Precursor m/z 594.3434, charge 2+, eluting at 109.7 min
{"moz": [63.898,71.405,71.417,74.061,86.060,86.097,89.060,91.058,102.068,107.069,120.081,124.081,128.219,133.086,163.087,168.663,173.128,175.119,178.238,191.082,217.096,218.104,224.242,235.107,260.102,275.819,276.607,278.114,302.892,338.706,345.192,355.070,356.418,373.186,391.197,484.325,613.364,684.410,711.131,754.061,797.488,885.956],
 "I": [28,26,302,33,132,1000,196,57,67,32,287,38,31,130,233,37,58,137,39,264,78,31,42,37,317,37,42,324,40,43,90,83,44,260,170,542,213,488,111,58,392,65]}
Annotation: imm(L/I) (86.097), imm(F) (120.081), a(1) (163.087), y(1) (175.119), b(1) (191.082), b(2)-H2O (260.102), b(2) (278.114), b(3)-H2O (373.186), b(3) (391.197), y(4) (484.325), y(5) (613.364), y(6) (684.410), y(7) (797.488)
Best candidate: (+43.01)-FSIIAEPLVR - strong
Mods: carbamylation on the N-terminus; Calculated monoisotopic mass: 1186.6710 Da; Matched intensity: 70%; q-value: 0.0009; Precursor neutral mass: 1186.672 Da

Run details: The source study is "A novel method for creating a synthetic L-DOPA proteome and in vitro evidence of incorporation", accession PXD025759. The biological source of the sample is Homo sapiens. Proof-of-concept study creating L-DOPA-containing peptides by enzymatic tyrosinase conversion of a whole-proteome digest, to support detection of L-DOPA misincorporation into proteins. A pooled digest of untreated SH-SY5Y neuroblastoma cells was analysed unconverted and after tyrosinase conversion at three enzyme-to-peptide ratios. The sample was digested using trypsin. Instrument of acquisition: Q Exactive.